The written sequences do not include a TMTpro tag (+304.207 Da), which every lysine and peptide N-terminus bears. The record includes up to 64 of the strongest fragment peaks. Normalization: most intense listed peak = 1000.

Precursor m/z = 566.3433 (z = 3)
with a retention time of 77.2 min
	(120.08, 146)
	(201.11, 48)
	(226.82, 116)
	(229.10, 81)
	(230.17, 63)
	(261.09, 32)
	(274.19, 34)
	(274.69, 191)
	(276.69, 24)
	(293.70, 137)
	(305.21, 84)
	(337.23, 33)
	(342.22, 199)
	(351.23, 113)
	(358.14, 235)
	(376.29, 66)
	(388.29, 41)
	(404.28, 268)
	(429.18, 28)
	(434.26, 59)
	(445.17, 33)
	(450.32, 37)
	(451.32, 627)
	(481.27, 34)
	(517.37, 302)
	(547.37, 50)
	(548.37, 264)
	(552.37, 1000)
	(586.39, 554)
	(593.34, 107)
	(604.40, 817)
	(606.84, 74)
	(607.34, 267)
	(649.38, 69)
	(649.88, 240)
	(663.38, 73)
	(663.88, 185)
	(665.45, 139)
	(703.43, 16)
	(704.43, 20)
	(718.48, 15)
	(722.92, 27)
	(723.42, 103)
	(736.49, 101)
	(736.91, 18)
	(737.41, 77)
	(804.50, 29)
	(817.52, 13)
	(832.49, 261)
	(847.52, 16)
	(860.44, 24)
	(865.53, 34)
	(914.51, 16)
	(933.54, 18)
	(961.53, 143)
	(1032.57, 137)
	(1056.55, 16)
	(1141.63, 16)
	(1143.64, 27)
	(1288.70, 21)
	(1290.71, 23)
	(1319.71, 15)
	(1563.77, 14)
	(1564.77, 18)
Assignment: VISPMEAITK
Estimated probability: 0.99
Modified residues: only the fixed ones; Molecular formula: C64[13C]14H135N13[15N]4O21S; Theoretical neutral mass: 1696.0090 Da; Share of listed intensity explained: 63%; Bond coverage: 8 of 9; Protein: Band 7 protein (Bd2304, Q6MKS9); Residues: 89-98; Protein's organism: Bdellovibrio bacteriovorus; Observed mass: 1696.008 Da; Residues whose order the peaks leave open: P4-M5
Peak annotations: 552.37 is y(2); 604.40 is b(3); 451.32 is y(1); 586.39 is b(3)-H2O; 517.37 is b(2); 404.28 is b(1); 832.49 is b(5); 358.14 is internal PME; 961.53 is b(6); 665.45 is y(3); 1032.57 is b(7); 736.49 is y(4); 305.21 is whole tag; 229.10 is internal PM; 376.29 is a(1); 201.11 is internal PM-CO; 865.53 is y(5); 445.17 is internal SPME; 261.09 is internal ME; 804.50 is a(5); 429.18 is internal PMEA; 276.69 is y(2)++; 933.54 is a(6); 847.52 is y(5)-H2O; 718.48 is y(4)-H2O

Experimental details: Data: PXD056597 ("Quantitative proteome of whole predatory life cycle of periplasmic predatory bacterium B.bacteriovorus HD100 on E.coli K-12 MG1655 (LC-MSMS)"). The sample under study is from Bdellovibrio bacteriovorus HD100. Sample conditions: strain: HD100 and K-12 MG1655; material: cell pellet; genotype: wild type; medium: Ca/HEPES buffer. The peptides result from digestion with trypsin. Source instrument: Orbitrap Fusion Lumos.